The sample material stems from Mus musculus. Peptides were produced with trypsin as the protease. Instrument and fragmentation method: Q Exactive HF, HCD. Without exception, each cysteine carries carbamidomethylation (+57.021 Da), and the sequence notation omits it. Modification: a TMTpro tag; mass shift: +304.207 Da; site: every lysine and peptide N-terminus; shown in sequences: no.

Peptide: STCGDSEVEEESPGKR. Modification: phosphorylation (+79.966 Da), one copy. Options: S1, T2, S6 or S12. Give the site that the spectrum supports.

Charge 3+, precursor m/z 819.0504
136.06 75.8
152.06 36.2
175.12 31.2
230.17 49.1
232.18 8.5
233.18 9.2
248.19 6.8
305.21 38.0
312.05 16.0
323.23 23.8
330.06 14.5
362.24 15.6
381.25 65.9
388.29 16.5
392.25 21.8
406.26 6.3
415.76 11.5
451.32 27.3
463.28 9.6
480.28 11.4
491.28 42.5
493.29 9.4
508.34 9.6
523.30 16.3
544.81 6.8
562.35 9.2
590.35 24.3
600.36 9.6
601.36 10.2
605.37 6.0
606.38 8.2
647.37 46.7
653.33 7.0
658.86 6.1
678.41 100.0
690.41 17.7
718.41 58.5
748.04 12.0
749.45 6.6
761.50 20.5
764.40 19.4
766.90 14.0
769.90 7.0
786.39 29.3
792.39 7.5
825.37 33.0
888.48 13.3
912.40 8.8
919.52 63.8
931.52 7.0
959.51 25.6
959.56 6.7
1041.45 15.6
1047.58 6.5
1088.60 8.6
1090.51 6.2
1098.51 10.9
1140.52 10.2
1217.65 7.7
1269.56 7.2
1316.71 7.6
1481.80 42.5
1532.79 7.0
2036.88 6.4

Ion(s) b6 at 912.40, b7 at 1041.45 and b8 at 1140.52: match for S12, no match for S6. A fit to b5 at 825.37, b7 at 1041.45 and b8 at 1140.52 is obtained with S12 and not with T2. The modification must be on S12, not on S1, to fit b1 at 392.25, b5 at 825.37 and b7 at 1041.45. Site = S12; peptide = STCGDSEVEEES(ph)PGKR.

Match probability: 99%
Fragment ions: y4^2 = 381.25, cleaved tag = 305.21, b5 = 825.37, y1 = 175.12, prec-H3PO4^3 = 786.39, b1 = 392.25, y4 = 761.50, b7 = 1041.45, y11-H3PO4^2 = 766.90, y5-H3PO4^2 = 415.76, y6-H3PO4^2 = 480.28, b8 = 1140.52, b2 = 493.29, b6 = 912.40, y7-H3PO4 = 1088.60, y8-H3PO4 = 1217.65, y9-H3PO4 = 1316.71, b9 = 1269.56, b3 = 653.33, y11-H3PO4 = 1532.79, y7-H3PO4^2 = 544.81, y6-H3PO4 = 959.56, y9-H3PO4^2 = 658.86